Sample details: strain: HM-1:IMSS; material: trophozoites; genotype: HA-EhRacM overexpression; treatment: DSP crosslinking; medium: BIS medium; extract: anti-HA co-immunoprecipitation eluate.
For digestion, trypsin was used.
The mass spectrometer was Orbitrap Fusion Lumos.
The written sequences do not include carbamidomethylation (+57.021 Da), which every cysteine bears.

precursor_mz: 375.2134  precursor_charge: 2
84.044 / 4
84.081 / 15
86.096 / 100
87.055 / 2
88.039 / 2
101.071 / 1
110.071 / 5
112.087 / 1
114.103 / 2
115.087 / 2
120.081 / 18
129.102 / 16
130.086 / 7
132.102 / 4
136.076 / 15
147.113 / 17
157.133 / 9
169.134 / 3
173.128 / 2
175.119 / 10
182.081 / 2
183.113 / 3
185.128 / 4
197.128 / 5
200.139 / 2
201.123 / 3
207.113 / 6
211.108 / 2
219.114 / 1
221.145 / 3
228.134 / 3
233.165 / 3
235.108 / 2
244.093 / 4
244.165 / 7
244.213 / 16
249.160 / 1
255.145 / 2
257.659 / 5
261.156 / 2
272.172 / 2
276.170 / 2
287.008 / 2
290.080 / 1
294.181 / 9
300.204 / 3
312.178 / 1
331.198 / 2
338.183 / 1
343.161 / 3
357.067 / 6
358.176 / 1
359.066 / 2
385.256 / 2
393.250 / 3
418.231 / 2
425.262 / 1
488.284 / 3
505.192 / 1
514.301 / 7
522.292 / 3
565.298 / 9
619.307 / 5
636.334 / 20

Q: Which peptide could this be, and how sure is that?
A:
#1 LAFSSPK | almost certain

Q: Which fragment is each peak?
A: K-NH3 immonium 84.081 | L/I immonium 86.096 | F immonium 120.081 | y1-H2O 129.102 | y1-NH3 130.086 | y1 147.113 | a2 157.133 | b2 185.128 | internal FS-CO 207.113 | internal AF 219.114 | internal FS 235.108 | y2 244.165 | y3 331.198 | y4 418.231 | y5 565.298 | y6-NH3 619.307 | y6 636.334

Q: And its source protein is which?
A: Heat shock protein 70, putative (EHI_148990, C4LT65), residues 75 to 81.

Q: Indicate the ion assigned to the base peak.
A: The signal at m/z 86.096 is annotated L/I immonium: the immonium ion of leucine or isoleucine.

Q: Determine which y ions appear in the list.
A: y1, y2, y3, y4, y5 and y6.